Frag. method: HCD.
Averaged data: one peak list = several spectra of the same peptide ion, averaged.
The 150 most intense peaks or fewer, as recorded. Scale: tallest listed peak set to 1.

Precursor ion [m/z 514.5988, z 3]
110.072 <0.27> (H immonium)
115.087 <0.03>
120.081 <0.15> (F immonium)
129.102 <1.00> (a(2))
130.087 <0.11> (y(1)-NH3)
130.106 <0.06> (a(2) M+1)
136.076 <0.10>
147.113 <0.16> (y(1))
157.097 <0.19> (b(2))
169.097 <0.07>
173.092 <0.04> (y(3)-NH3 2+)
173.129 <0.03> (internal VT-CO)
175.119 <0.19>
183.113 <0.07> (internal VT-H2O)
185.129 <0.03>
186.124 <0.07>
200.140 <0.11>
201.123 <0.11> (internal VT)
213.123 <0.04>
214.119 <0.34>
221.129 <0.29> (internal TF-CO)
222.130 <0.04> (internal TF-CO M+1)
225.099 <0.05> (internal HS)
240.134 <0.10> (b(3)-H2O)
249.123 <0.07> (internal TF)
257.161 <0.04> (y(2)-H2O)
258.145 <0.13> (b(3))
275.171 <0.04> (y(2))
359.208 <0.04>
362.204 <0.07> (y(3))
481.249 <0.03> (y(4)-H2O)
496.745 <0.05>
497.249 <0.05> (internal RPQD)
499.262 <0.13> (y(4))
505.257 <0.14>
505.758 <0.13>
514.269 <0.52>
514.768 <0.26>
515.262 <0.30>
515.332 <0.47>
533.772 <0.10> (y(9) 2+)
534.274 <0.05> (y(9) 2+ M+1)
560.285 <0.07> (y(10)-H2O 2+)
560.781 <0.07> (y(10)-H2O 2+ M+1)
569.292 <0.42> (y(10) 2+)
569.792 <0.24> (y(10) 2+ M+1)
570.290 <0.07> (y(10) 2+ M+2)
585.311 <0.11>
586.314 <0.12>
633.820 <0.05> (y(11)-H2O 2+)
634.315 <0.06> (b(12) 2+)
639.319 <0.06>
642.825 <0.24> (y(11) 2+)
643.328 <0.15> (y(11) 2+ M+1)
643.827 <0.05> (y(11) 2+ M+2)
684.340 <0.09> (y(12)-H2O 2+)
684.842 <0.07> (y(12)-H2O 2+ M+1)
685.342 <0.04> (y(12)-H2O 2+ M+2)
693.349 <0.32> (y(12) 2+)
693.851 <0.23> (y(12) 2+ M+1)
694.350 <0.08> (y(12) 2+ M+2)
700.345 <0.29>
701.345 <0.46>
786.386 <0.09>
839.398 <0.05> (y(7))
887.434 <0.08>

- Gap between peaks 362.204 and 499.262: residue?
  Observed 137.058, residue mass 137.059, matched to histidine (H).

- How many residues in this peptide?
  Its length is 14 residues.

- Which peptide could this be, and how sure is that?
  GVTFAARPQDHSQK (prob. 99%)

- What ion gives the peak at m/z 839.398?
  The peak at m/z 839.398 belongs to y(7), i.e. the last 7 residues (PQDHSQK), charge 1+.

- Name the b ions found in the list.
  b2, b3 and b12.